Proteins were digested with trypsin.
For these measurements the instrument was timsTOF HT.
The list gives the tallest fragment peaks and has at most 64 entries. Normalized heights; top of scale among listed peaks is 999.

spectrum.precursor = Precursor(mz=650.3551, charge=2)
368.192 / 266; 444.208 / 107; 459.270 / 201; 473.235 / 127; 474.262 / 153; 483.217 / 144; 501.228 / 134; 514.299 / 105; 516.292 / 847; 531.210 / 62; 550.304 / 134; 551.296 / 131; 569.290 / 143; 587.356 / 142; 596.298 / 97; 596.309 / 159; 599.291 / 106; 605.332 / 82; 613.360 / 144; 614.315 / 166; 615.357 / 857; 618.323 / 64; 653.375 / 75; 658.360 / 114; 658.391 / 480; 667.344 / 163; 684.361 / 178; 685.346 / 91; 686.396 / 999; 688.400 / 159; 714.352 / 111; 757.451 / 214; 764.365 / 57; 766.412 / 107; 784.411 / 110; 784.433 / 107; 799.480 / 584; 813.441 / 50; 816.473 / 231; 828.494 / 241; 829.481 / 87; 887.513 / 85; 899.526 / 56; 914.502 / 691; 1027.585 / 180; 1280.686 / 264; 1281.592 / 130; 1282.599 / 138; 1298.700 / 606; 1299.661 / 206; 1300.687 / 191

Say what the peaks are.
368.192: b5-H2O, 459.270: y4, 473.235: a6, 483.217: b6-H2O, 501.228: b6, 514.299: y10^2+, 516.292: y5, 596.309: b7-H2O, 614.315: b7, 615.357: y6, 667.344: b8-H2O, 685.346: b8, 686.396: y7, 766.412: b9-H2O, 784.411: b9, 799.480: y8, 914.502: y9, 1027.585: y10

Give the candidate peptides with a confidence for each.
  GGGTLDLAVGGVQR (99%)

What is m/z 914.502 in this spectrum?
Peak at m/z 914.502, assigned y9: the last 9 residues (DLAVGGVQR), charge 1+.

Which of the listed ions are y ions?
y4, y5, y6, y7, y8, y9 and y10.